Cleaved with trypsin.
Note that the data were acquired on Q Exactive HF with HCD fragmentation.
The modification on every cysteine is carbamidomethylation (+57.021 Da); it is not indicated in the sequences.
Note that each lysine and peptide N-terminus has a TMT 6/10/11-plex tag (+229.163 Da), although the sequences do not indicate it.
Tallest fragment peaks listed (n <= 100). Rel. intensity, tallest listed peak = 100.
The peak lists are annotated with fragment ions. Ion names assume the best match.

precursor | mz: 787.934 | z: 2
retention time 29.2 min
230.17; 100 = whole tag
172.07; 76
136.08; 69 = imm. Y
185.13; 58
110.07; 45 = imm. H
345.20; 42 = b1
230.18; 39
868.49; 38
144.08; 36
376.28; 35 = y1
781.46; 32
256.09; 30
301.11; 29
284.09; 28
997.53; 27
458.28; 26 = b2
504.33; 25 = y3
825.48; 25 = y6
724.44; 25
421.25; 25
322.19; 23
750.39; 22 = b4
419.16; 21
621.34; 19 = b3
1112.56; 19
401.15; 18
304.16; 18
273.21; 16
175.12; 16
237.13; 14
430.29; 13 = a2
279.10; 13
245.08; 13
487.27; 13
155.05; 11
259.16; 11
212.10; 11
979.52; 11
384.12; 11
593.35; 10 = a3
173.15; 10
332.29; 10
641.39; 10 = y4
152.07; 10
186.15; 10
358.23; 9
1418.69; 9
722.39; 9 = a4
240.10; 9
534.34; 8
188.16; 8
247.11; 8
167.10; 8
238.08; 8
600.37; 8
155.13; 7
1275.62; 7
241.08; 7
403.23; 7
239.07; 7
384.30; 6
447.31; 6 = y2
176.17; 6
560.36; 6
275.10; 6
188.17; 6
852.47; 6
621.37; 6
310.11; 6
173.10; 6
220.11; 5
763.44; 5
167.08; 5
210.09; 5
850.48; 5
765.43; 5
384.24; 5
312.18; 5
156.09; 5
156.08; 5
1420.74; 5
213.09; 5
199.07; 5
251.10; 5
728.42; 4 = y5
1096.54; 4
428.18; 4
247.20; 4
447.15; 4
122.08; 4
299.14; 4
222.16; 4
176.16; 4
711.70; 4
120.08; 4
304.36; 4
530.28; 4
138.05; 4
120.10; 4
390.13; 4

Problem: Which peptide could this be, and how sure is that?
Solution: DLYEPSHGAK (confidence 0.99)

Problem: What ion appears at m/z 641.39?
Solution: The peak at m/z 641.39 is the ion y4, which here means the last 4 residues (HGAK), charge 1+.

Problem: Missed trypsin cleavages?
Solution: It has none.

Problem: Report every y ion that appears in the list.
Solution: y1, y2, y3, y4, y5 and y6.